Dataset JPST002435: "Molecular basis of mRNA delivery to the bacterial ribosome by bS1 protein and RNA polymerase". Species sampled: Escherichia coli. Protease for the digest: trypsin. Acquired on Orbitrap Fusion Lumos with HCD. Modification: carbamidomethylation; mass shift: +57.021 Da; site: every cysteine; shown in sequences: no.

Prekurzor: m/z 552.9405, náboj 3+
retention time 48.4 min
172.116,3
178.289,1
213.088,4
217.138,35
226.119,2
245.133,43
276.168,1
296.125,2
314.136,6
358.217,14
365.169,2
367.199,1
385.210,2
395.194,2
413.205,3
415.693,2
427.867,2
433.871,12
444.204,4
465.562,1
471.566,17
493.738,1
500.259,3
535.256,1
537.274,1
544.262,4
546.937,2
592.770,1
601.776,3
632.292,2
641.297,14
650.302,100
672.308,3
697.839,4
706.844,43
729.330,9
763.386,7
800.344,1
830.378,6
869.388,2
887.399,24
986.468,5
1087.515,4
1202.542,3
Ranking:
1. MLLPDTVGTGGDSHTR | firm, 99%
Chemical formula: C68H113N21O25S; Theoretical neutral mass: 1655.7937 Da; Matched intensity: 95%; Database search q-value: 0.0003; Observed mass: 1655.800 Da; Order taken from the database: G11-D12, S13-H14, T15-R16
Marked peaks: 213.088 int. PD, 217.138 a2, 245.133 b2, 276.168 y2, 296.125 int. PDT-H2O, 314.136 int. PDT, 358.217 b3, 365.169 y7++, 413.205 int. PDTV, 415.693 y8++, 433.871 y13+++, 444.204 y9++, 471.566 y14+++, 493.738 y10++, 500.259 y4, 535.256 y11-H2O++, 544.262 y11++, 546.937 precursor-H2O+++, 592.770 y12-H2O++, 601.776 y12++, 641.297 y13-H2O++, 650.302 y13++, 672.308 y6, 697.839 y14-H2O++, 706.844 y14++, 729.330 y7, 763.386 y15++, 830.378 y8, 869.388 y9-H2O, 887.399 y9, 986.468 y10, 1087.515 y11, 1202.542 y12